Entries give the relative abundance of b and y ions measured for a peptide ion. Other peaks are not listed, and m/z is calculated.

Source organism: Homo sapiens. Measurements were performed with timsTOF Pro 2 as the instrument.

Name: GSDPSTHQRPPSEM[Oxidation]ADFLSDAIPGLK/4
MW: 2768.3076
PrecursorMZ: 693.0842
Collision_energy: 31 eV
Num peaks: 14
400.729 80 y(8)^2
414.271 40 y(4)
527.355 54 y(5)
598.392 44 y(6)
713.419 32 y(7)
762.331 33 b(14)^2
800.451 37 y(8)
855.363 78 b(16)^2
913.535 51 y(9)
928.897 100 b(17)^2
966.439 26 b(9)
985.439 62 b(18)^2
1028.955 46 b(19)^2
1121.987 71 b(21)^2

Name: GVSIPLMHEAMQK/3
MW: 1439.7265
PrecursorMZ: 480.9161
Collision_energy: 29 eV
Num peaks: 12
357.213 27 b(4)
372.179 35 y(6)^2
477.249 38 y(4)
494.241 32 y(8)^2
542.768 100 y(9)^2
599.310 56 y(10)^2
606.292 16 y(5)
647.818 37 b(12)^2
743.350 28 y(6)
835.449 18 b(8)
874.391 16 y(7)
1084.528 12 y(9)

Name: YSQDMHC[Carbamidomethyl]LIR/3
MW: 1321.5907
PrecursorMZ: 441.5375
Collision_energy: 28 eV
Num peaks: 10
288.203 41 y(2)
349.692 35 y(5)^2
401.287 27 y(3)
472.726 42 y(7)^2
494.188 45 b(4)
561.318 100 y(4)
580.271 60 y(9)^2
698.377 31 y(5)
829.417 27 y(6)
944.444 25 y(7)

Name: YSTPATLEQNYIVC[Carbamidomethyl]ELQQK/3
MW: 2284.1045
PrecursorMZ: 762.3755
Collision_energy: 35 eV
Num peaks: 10
403.230 32 y(3)
590.805 13 y(9)^2
734.372 23 b(7)
805.387 55 y(6)
883.443 22 y(14)^2
904.456 38 y(7)
991.473 100 b(9)
1017.540 8 y(8)
1105.516 47 b(10)
1268.579 24 b(11)

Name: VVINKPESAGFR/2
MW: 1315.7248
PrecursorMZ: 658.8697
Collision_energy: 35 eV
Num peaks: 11
379.209 73 y(3)
450.246 59 y(4)
537.278 39 y(5)
554.366 85 b(5)
651.419 91 b(6)
666.321 100 y(6)
763.373 94 y(7)
891.468 37 y(8)
995.552 27 b(10)
1005.511 38 y(9)
1118.595 36 y(10)

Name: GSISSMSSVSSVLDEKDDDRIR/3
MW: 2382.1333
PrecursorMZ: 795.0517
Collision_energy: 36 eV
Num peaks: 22
258.145 32 b(3)
345.177 58 b(4)
444.304 27 y(3)
523.765 58 y(8)^2
559.331 32 y(4)
563.249 36 b(6)
581.278 57 y(9)^2
637.820 47 y(10)^2
650.281 29 b(7)
687.355 37 y(11)^2
774.387 100 y(13)^2
789.385 41 y(6)
823.921 41 y(14)^2
836.382 28 b(9)
867.437 84 y(15)^2
910.953 46 y(16)^2
917.480 40 y(7)
976.473 48 y(17)^2
1019.989 32 y(18)^2
1048.476 23 b(20)^2
1063.505 88 y(19)^2
1120.047 36 y(20)^2

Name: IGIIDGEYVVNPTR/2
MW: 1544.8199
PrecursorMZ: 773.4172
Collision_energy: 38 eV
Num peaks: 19
276.167 77 y(2)
284.197 43 b(3)
373.219 57 y(3)
397.281 48 b(4)
487.262 36 y(4)
512.308 48 b(5)
586.331 43 y(5)
685.399 100 y(6)
698.372 38 b(7)
848.462 57 y(7)
861.435 40 b(8)
960.504 39 b(9)
977.505 26 y(8)
1034.526 63 y(9)
1149.553 50 y(10)
1262.638 84 y(11)
1270.668 40 b(12)
1371.715 32 b(13)
1432.743 44 y(13)